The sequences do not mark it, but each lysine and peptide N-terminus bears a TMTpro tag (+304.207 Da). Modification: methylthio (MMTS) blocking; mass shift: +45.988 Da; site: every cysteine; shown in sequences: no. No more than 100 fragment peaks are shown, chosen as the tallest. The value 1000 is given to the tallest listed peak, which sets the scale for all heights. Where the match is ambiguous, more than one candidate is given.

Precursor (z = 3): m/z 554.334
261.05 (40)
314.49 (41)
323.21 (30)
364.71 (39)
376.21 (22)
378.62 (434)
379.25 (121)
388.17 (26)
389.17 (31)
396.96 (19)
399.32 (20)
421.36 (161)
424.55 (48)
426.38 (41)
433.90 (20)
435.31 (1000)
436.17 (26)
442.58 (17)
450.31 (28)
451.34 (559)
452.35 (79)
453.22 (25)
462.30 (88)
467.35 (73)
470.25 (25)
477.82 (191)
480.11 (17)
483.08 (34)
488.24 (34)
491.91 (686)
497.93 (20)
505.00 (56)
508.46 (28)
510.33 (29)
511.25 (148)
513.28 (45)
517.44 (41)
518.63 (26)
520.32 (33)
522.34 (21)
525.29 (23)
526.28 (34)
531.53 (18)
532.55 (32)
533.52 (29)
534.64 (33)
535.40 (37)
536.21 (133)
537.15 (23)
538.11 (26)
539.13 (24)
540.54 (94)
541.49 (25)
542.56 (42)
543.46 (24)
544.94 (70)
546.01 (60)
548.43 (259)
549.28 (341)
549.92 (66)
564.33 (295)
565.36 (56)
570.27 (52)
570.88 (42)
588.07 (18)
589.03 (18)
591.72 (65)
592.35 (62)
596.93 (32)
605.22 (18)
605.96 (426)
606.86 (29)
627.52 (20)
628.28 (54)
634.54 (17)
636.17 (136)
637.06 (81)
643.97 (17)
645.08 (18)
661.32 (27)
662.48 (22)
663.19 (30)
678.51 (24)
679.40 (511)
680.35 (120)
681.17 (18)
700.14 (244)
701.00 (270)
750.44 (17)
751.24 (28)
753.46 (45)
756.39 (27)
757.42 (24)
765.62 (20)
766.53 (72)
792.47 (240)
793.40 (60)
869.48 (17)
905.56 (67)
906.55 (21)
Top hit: AHDQLLDLK (99%)
Molecular formula: C62[13C]14H127N15[15N]4O21
Calculated mass: 1659.9805 Da
Intensity explained: 59%
Bonds covered: 8 of 8
Neutral mass: 1659.980 Da
Fragment assignments:
y(1) 451.34
y(2) 564.33
y(3) 679.40
y(4) 792.47
y(5) 905.56
b(1) 376.21
b(2) 513.28
b(3) 628.28
b(4) 756.39
b(4)^2 378.62
b(5) 869.48
b(5)^2 435.31
b(6)^2 491.91
b(7)^2 549.28
b(8)^2 605.96
b(7)-H2O^2 540.54
p-H2O^3 548.43
y(1) 13C 452.35
y(2) 13C 565.36
y(3) 13C 680.35
y(4) 13C 793.40
y(5) 13C 906.55

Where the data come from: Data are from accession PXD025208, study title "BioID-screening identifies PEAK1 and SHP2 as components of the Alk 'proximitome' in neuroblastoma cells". Sample species: Homo sapiens. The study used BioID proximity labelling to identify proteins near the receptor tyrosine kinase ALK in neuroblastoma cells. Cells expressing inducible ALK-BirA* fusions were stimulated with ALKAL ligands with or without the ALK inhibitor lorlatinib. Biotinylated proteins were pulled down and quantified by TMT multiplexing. Recorded for this sample: strain: neuroblastoma cell line expressing inducible ALK-BirA*; material: cells; extract: streptavidin pull-down of biotinylated proteins. Digestion was done with trypsin. Mass spectrometer: Orbitrap Fusion Lumos. Fragmentation method: CID. Expect fragment mass errors of up to 0.5 m/z.